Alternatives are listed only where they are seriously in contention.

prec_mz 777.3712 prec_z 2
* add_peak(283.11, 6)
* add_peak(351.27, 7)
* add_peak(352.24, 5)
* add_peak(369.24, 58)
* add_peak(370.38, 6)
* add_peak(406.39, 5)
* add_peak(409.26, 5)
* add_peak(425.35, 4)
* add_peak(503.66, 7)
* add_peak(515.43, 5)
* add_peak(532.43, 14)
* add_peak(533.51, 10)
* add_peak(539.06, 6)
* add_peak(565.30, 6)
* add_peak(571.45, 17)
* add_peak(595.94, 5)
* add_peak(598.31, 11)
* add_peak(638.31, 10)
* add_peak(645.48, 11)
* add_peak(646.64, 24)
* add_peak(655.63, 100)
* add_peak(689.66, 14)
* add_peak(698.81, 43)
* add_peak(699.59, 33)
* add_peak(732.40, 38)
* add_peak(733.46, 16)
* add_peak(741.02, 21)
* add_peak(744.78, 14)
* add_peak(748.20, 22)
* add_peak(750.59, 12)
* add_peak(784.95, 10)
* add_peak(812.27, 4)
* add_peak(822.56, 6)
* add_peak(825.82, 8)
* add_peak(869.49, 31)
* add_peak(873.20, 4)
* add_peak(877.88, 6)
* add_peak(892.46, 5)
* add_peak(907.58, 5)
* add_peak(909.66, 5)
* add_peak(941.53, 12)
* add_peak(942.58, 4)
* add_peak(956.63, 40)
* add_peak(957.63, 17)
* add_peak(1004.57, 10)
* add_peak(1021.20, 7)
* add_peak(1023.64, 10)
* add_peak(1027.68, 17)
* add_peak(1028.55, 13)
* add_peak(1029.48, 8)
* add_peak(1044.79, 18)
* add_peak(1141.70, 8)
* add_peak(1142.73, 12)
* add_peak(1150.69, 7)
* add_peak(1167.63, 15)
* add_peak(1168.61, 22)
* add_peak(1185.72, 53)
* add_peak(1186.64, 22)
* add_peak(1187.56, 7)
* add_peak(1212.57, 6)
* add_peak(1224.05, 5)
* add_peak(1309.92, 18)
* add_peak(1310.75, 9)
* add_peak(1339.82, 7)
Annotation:
369.24 y3 +PPR
532.43 y4 +Y
645.48 y5 +L
732.40 y6 +S
869.49 y7 +H
956.63 y8 +S
1027.68 y9 +A
1141.70 y10 +N
571.45 y10^2+
1212.57 y11 +A
1309.92 y12 +P
655.63 y12^2+
698.81 y13^2+ +S
598.31 b6
822.56 b8 +SH
909.66 b9 +S
1185.72 b11 +LY
351.27 y3-18
515.43 y4-17
646.64 y12-18^2+
892.46 b9-17
1004.57 b10-18
1167.63 b11-18
1168.61 b11-17
370.38 y3 13C
733.46 y6 13C
957.63 y8 13C
1028.55 y9 13C
1186.64 b11 13C
1310.75 y12 13C
Leading candidate: (+42.01)-DSPANASHSLYPPR
Estimated confidence: 0.85
Other contenders: anything else, 0.15
Mods: acetylation on the N-terminus
Formula: C67H100N20O23
Mass error: +0.5 ppm
Share of listed intensity explained: 67%
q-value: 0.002
Order taken from the database: P12-R14

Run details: The biological material was derived from Arabidopsis thaliana. The enzyme used for digestion was trypsin. The spectra were recorded on LTQ Orbitrap Velos. Expect fragment mass errors of up to 0.5 m/z.